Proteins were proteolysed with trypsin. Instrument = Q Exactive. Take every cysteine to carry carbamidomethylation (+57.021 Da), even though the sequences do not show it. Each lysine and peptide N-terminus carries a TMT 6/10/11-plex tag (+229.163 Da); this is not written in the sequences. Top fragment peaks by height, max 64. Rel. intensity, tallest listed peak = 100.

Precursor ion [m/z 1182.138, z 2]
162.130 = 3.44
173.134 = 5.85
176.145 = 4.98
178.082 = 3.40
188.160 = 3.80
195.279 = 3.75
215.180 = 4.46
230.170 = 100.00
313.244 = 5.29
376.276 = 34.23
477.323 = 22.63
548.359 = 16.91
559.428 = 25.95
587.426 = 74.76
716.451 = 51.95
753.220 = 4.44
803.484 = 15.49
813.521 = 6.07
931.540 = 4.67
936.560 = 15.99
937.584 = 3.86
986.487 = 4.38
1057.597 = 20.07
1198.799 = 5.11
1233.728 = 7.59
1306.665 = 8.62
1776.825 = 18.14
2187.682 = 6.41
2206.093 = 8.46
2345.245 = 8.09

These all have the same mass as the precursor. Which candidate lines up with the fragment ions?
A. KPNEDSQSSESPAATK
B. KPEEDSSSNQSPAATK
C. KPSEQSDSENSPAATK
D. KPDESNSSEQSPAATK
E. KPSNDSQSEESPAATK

Answer: B

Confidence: 99%
Peak labels:
230.170,tag ion
376.276,y1
477.323,y2
548.359,y3
559.428,a1
587.426,b1
716.451,y5
803.484,y6
813.521,b3
931.540,y7
1057.597,b5
1306.665,y11
1776.825,y15